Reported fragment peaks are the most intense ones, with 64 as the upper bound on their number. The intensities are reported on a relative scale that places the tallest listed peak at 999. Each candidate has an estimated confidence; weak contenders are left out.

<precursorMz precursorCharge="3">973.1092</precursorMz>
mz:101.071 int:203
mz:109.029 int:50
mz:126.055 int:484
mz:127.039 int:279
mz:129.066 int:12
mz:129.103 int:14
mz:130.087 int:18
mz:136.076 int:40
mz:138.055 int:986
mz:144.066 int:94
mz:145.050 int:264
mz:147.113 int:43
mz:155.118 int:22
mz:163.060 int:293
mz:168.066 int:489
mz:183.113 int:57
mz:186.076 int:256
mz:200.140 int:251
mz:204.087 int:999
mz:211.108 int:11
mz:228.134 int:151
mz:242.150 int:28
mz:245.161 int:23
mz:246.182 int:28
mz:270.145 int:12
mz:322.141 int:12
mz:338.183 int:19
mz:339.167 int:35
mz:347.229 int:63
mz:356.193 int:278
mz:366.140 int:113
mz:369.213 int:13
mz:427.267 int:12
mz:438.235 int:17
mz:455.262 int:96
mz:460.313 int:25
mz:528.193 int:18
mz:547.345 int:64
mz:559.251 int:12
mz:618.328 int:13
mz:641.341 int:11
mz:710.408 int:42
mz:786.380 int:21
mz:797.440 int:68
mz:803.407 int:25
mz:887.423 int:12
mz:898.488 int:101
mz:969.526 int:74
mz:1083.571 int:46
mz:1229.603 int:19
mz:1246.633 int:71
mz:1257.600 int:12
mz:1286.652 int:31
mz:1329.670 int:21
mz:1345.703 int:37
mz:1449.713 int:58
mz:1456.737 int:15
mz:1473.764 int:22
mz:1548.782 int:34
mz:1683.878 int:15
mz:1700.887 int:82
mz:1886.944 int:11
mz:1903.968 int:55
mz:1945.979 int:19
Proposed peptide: NLQVYN(HexNAc2Hex5)ATSYSLTVK
Confidence in the match: strong
Could also be: none
Elemental formula: C122H197N21O60 | Matched intensity: 74% | Cleavages seen: 13 of 14 | Neutral mass: 2916.306 Da | Order taken from the database: N1-L2
Marked peaks: imm Q = 101.071; y1-H2O+ = 129.103; y1-NH3+ = 130.087; imm Y = 136.076; oxonium HexNAc fragment = 138.055; oxonium HexNAc fragment = 144.066; y1+ = 147.113; oxonium HexNAc-2H2O = 168.066; oxonium HexNAc-H2O = 186.076; a2+ = 200.140; oxonium HexNAc = 204.087; b2-NH3+ = 211.108; b2+ = 228.134; int(LQ) = 242.150; y2+ = 246.182; b3-H2O+ = 338.183; b3-NH3+ = 339.167; y3+ = 347.229; b3+ = 356.193; oxonium HexHexNAc = 366.140; a4+ = 427.267; b4-NH3+ = 438.235; b4+ = 455.262; y4+ = 460.313; oxonium Hex2HexNAc = 528.193; y5+ = 547.345; b5+ = 618.328; y6+ = 710.408; b7-NH3+ = 786.380; y7+ = 797.440; b7+ = 803.407; b8-NH3+ = 887.423; y8+ = 898.488; y9+ = 969.526; y10+ = 1083.571; y11-NH3+ = 1229.603; y11+ = 1246.633; y12+ = 1345.703; y13-NH3+ = 1456.737; y13+ = 1473.764; Y0+ = 1700.887; Y1+ = 1903.968

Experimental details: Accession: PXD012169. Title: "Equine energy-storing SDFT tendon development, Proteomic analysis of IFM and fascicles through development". Source species: Equus caballus. Experimental condition: material: superficial digital flexor tendon fascicles; time: 0 days (not weight-bearing). The protease used was trypsin. The instrument in this experiment was Q Exactive.